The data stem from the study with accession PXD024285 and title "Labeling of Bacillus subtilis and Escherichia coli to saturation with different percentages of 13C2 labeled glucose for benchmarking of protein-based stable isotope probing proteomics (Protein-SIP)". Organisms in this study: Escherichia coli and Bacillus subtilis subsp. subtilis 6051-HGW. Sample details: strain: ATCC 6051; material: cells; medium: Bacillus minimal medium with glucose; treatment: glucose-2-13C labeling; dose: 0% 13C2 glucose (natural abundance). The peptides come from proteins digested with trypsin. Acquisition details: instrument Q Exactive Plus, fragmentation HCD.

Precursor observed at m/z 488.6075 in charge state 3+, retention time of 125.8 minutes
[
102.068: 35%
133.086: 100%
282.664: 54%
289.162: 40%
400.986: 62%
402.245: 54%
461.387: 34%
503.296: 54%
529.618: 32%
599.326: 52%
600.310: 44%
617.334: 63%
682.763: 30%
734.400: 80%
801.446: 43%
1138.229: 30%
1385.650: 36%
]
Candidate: INHNIAALNTLNR [99%]
Mods: none | Formula: C62H106N22O19 | Precursor error: +0.1 ppm | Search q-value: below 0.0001
Ions assigned: {"289.162": "y2", "402.245": "y3", "503.296": "y4", "617.334": "y5", "801.446": "y7", "734.400": "b7", "599.326": "y5-H2O", "600.310": "y5-NH3"}